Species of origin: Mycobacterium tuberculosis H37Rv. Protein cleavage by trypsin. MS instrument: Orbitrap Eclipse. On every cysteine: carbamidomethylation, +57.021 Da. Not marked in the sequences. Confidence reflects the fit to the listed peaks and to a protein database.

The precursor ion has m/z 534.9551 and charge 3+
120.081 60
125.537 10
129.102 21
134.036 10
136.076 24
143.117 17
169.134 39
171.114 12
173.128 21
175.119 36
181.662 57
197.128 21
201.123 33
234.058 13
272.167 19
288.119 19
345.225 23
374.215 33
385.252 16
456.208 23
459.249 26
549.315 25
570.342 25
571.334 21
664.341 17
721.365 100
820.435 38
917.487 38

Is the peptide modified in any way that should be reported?
No, nothing to report.

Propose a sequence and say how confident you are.
1. TGEVLSVPVGDGFLGR	confident

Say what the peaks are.
mz,ion
721.365,y7
120.081,imm F
169.134,int. VP-CO
917.487,y9
820.435,y8
175.119,y1
201.123,int. LS
459.249,y9 2+
549.315,y5
345.225,y3
173.128,int. LS-CO
197.128,int. VP
288.119,b3
143.117,int. LG-CO
664.341,y6
171.114,int. LG

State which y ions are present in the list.
y1, y3, y5, y6, y7, y8 and y9.

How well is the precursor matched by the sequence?
The deviation from the calculated m/z of 534.9544 is +1.3 ppm.